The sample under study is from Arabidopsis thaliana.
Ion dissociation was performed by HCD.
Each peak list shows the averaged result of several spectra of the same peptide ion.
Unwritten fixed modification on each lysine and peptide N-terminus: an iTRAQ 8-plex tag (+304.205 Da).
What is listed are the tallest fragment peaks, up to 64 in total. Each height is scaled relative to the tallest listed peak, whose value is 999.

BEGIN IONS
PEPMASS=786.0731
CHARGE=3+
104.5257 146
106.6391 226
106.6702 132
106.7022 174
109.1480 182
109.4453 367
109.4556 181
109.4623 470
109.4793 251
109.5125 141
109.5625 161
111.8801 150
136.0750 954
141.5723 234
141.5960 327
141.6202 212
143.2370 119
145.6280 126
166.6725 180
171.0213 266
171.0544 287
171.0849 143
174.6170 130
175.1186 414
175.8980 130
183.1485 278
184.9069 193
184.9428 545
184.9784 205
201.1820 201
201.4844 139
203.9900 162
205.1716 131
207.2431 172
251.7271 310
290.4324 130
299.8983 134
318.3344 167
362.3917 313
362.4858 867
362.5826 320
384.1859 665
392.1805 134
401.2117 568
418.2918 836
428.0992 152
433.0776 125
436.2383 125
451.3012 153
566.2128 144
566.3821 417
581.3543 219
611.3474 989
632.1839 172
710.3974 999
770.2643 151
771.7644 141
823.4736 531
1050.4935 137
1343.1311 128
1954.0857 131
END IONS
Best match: IYELMDAVDDYIPIPQ[Deamidated]R (0.90)
Modifications: deamidation on Q16
Elemental formula: C100[13C]7H166N23[15N]O33S
Theoretical neutral mass: 2355.1975 Da
From protein: Elongation factor Tu, chloroplastic (TUFA, P17745)
Protein positions: 266-282
Species: Arabidopsis thaliana
Matched peaks: 136.08 -> immonium Y, 175.12 -> y1, 384.19 -> y3-NH3, 392.18 -> int DYI, 401.21 -> y3, 418.29 -> b1, 581.35 -> b2, 611.35 -> y5, 710.40 -> b3, 823.47 -> b4